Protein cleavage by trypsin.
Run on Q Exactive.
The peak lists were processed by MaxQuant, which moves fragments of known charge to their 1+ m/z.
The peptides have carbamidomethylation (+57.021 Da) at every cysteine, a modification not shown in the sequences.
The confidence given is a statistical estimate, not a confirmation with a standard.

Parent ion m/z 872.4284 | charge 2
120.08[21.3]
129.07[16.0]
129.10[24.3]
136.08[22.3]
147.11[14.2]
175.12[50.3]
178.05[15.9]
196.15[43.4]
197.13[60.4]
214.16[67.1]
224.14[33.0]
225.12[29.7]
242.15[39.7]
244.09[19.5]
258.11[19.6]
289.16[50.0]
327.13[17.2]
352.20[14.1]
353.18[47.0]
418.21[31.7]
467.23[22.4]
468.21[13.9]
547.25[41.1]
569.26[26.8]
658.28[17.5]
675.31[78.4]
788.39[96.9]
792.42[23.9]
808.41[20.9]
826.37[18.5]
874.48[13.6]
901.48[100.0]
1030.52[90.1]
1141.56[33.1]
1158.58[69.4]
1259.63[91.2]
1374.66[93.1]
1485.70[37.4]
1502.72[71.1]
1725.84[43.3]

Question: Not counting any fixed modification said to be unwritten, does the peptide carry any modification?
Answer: No modification to report.

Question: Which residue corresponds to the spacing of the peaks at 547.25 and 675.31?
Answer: The interval measures 128.06 and matches glutamine (Q), residue mass 128.06.

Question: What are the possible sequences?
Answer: QLQDTQELLQEENR
Match confidence: 0.99

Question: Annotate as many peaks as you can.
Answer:
y7+ 901.48
y6+ 788.39
y11+ 1374.66
y10+ 1259.63
y8+ 1030.52
y5+ 675.31
y12+ 1502.72
y9+ 1158.58
a2+ 214.16
y1+ 175.12
y2+ 289.16
b3-NH3+ 353.18
y4+ 547.25
b2+ 242.15
y12-NH3+ 1485.70
y9-NH3+ 1141.56
b2-H2O+ 224.14
y3+ 418.21
b2-NH3+ 225.12
b5-NH3+ 569.26
b4-H2O+ 467.23
y13++ 808.41
int QE 258.11
int QD 244.09
b7-NH3+ 826.37
y5-NH3+ 658.28
b3-H2O+ 352.20
b4-NH3+ 468.21

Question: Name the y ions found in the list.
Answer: y1, y2, y3, y4, y5, y6, y7, y8, y9, y10, y11, y12 and y13.